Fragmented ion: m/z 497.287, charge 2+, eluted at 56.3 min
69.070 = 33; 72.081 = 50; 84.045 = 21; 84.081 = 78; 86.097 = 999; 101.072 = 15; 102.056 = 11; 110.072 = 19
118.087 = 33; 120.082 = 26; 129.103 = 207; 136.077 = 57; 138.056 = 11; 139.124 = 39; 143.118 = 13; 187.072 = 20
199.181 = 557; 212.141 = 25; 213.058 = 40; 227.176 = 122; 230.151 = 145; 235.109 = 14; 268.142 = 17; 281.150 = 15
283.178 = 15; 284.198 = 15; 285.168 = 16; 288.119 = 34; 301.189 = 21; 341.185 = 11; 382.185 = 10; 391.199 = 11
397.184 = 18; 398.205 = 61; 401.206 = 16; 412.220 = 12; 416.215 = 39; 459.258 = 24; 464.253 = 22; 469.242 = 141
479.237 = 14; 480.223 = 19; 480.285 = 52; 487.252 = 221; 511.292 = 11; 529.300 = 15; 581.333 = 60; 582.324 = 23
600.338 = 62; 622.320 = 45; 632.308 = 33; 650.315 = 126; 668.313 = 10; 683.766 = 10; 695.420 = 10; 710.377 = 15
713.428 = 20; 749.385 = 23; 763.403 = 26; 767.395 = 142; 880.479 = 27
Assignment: ILGETKAYV
Assignment confidence: 0.99
Chemical formula: C46H76N10O14 | Bond coverage: 7 of 8 | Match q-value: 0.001 | Neutral mass: 992.559 Da
Ion assignments: 118.09 = y_1; 281.15 = y_2; 480.29 = y_4; 581.33 = y_5; 710.38 = y_6; 767.40 = y_7; 880.48 = y_8; 227.18 = b_2; 284.20 = b_3; 713.43 = b_7; 749.39 = y_7-H2O; 695.42 = b_7-H2O; 199.18 = a_2; 187.07 = internal GE; 212.14 = internal TK-H2O; 230.15 = internal TK; 235.11 = internal AY; 283.18 = internal TKA-H2O; 288.12 = internal GET; 301.19 = internal TKA; 401.21 = internal LGET; 416.22 = internal GETK; 464.25 = internal TKAY; 72.08 = imm V; 84.05 = imm E-H2O; 84.08 = imm K-NH3; 86.10 = imm L/I; 102.06 = imm E; 136.08 = imm Y

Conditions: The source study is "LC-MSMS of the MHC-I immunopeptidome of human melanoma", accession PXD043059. The sample comes from Homo sapiens. Proteolytic digestion was not part of the sample preparation. Acquired on orbitrap.